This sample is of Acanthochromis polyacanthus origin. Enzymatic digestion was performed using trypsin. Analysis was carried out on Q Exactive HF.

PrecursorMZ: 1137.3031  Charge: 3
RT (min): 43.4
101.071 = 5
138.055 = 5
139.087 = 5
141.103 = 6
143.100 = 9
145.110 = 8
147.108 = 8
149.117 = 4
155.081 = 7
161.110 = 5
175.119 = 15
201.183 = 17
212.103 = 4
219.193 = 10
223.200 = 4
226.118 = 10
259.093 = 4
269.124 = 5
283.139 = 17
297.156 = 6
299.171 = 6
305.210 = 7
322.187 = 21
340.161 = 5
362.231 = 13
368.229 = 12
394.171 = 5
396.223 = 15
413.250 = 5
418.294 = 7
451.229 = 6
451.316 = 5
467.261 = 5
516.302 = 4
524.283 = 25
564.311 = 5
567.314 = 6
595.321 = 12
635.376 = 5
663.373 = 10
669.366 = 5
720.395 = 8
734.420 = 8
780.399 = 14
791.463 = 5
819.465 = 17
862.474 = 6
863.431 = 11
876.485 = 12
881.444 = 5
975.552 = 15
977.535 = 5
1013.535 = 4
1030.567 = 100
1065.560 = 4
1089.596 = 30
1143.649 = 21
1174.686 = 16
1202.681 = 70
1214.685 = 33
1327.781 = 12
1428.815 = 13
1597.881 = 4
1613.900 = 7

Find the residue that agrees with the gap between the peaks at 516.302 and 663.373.
Here the gap is 147.071, a match for phenylalanine (F) with its residue mass of 147.068.

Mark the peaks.
y1 (175.119), y2 (322.187), y3 (451.229), y3 2+ (226.118), y4 (564.311), y6 (734.420), y7 (862.474), y8 2+ (467.261), y9 (1030.567), y10 (1143.649), y11 (1214.685), y12 (1327.781), y13 (1428.815), y15 (1613.900), b1 (362.231), b3 (516.302), b4 (663.373), b5 (720.395), b6 (819.465), b7 (876.485), b8 (975.552), b10 (1089.596), b11 (1202.681), b16 (1597.881), y9-NH3 (1013.535), a4 (635.376), a11 (1174.686), internal-PG (155.081), internal-PGAG (283.139), internal-PAQ (297.156), internal-GLQ (299.171), internal-PGAGL (396.223), internal-PGAGLQ (524.283), immonium Q (101.071), tag ion (305.210)

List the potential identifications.
(+304.21)-GPGFGVGVGGIPGAGLQAGQTIALPAQGLIEFR, high